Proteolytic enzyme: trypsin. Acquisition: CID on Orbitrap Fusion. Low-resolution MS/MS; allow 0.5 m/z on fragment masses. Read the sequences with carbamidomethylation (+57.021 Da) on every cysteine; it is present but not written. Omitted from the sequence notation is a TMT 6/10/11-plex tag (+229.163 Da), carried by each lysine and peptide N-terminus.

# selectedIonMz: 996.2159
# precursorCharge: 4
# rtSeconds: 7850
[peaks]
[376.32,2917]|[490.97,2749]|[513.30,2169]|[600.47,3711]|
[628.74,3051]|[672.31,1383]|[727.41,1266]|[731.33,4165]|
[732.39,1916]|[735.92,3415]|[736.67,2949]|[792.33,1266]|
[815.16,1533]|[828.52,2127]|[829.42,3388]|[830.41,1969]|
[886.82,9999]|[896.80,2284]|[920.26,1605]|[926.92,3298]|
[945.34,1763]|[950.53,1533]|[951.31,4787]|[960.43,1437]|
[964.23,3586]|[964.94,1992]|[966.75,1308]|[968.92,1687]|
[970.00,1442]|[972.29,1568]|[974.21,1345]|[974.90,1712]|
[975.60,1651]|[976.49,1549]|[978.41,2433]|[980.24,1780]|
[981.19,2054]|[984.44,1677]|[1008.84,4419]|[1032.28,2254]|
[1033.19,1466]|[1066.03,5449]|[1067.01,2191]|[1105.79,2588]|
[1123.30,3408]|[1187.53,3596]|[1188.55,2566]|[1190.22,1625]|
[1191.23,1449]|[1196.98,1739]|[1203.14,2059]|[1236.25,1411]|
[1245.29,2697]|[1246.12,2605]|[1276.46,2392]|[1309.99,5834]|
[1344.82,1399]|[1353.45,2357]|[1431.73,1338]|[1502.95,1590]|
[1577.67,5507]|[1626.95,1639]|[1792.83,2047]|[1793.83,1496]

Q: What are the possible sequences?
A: VLLRPGDFQSQWDEDDNEDESSSASDVMSHK
Posterior probability: 99%

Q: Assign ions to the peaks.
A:
- y1, 376.32
- b7++, 490.97
- y2, 513.30
- y3, 600.47
- b9++, 628.74
- b10++, 672.31
- y4, 731.33
- y4 iso1, 732.39
- b11++, 735.92
- b12++, 829.42
- b13++, 886.82
- y6, 945.34
- b14++, 951.31
- b15++, 1008.84
- b16++, 1066.03
- b17++, 1123.30
- b18++, 1187.53
- b30+++, 1203.14
- b19-H2O++, 1236.25
- b19++, 1245.29
- b20++, 1309.99
- b21++, 1353.45